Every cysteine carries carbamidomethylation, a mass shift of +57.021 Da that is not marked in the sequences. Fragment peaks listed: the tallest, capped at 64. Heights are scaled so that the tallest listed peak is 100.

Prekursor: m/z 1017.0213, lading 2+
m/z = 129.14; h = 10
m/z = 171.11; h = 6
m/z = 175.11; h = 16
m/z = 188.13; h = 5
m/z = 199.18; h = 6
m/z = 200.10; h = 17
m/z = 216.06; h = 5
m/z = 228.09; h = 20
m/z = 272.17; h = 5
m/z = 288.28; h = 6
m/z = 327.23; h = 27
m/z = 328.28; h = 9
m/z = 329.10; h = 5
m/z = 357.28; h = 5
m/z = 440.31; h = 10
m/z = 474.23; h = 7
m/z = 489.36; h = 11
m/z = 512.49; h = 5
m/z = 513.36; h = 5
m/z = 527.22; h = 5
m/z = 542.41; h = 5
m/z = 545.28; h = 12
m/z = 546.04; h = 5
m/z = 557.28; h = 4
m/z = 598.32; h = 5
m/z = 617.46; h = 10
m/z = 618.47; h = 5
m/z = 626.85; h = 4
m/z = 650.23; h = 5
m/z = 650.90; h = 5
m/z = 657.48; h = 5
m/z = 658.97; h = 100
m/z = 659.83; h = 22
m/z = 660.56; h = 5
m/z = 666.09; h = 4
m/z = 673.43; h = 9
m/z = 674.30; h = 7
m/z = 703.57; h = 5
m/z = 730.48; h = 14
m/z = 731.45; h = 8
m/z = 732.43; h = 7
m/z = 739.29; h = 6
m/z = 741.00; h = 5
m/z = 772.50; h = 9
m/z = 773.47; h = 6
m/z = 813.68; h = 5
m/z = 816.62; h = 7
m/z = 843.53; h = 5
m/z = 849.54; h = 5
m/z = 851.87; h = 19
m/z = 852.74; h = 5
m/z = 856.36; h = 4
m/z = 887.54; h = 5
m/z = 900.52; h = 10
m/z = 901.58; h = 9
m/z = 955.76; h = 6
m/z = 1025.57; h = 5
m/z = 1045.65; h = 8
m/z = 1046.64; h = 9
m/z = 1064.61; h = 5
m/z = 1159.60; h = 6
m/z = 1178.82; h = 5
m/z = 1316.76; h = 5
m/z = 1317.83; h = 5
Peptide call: VASELCTIIDDGTIKNQR
Probability: 90%
Calculated mass: 2032.0259 Da
Explained intensity: 11%
Backbone bonds with an ion: 6 of 17
Precursor neutral mass: 2032.028 Da
Order not shown by the fragments: V1-A2, S3-I8, G12-I14, K15-Q17
Peak assignments: b2 171.11, y1 175.11, y4-H2O 527.22, y4 545.28, y7 816.62, b8-H2O 856.36, y9 1046.64, y10 1159.60

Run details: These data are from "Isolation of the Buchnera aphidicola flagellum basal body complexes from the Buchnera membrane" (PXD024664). Source organism: Buchnera aphidicola str. APS (Acyrthosiphon pisum). Sample details: strain: APS (symbiont of Acyrthosiphon pisum); material: Buchnera cells isolated from pea aphids; host: Acyrthosiphon pisum line LSR1, 4th instar. Protease used: trypsin. Acquisition instrument: Orbitrap Fusion. The fragment scans are low resolution (about ±0.5 m/z).